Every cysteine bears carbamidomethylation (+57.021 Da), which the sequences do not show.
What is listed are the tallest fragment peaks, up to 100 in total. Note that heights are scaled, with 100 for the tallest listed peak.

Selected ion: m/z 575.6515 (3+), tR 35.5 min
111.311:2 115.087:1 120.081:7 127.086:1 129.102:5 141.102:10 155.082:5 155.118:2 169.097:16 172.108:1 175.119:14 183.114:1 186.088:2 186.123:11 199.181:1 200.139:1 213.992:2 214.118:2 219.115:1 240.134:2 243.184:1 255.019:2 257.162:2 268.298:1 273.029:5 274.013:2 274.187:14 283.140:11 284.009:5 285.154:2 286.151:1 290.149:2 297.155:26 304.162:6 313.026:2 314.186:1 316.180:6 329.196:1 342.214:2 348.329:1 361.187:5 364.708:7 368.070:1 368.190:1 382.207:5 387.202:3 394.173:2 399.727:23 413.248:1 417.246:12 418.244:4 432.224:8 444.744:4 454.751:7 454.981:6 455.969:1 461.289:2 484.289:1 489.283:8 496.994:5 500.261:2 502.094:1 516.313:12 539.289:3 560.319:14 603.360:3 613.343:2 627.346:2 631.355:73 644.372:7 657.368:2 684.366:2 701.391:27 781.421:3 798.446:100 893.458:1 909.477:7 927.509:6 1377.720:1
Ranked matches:
1) KAFAAAAPAQPGQVLER [confident, 99%]
PTMs: none; Elemental formula: C77H125N23O22; Matched intensity: 80%; Backbone bonds with an ion: 13 of 16; Protein: Uncharacterized protein C8orf74 (C8orf74, Q6P047); Position in protein: 199-215; Precursor neutral mass: 1723.933 Da; Residues the ladder does not order: K1-A2, F3-A4, A9-Q10
Marked peaks: 120.081 immonium F, 127.086 int(PG-CO), 141.102 int(AP-CO), 155.082 int(PG), 169.097 int(AP), 175.119 y1+, 183.114 b2-NH3+, 186.088 int(GQ), 200.139 b2+, 214.118 int(AAA), 219.115 int(AF), 240.134 int(AAP), 283.140 int(QPG), 285.154 int(GQV), 286.151 y2-H2O+, 290.149 int(AFA), 297.155 int(PAQ), 304.162 y2+, 316.180 b7++, 329.196 b3-H2O+, 361.187 int(AFAA), 364.708 b8++, 368.190 int(APAQ), 382.207 int(PGQV), 399.727 y7++, 417.246 y3+, 418.244 b4+, 454.751 y8-H2O++, 461.289 a5+, 489.283 b5+, 516.313 y4+, 539.289 y10-NH3++, 560.319 b6+, 603.360 a7+, 613.343 b7-H2O+, 627.346 y5-NH3+, 631.355 b7+, 644.372 y5+, 684.366 y6-NH3+, 701.391 y6+, 798.446 y7+, 927.509 b10+

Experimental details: Species sampled: Homo sapiens. MS/MS fragmentation: HCD.